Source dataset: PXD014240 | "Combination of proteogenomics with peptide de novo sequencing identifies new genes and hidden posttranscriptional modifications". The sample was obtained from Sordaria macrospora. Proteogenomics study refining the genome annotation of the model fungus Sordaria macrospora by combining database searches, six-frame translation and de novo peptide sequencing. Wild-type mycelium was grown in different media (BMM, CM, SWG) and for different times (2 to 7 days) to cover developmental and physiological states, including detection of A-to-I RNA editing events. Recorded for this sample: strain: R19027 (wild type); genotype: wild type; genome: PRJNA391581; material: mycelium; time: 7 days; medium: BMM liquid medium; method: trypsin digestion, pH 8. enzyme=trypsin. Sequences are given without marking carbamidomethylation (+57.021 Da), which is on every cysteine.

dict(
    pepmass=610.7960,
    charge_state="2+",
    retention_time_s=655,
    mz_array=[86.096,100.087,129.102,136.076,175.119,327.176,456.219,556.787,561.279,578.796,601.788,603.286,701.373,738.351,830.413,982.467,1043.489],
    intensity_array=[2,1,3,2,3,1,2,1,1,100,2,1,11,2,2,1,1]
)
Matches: {"SM[Oxidation]REPGAGPFR": "90%"}
Share of listed intensity explained: 90%
Bonds covered: 3 of 10
Protein match: GA4 desaturase (SMACR_08858, A0A8S8ZFC6)
Location: 78-88
Organism: Sordaria macrospora
Measured neutral mass: 1219.577 Da
Assigned peaks: y1 (175.119), y7 (701.373), y8 (830.413), b3-CH4SO (327.176), b4-CH4SO (456.219), b8-CH4SO (738.351), prec-CH4SO++ (578.796), prec-H2O++ (601.788)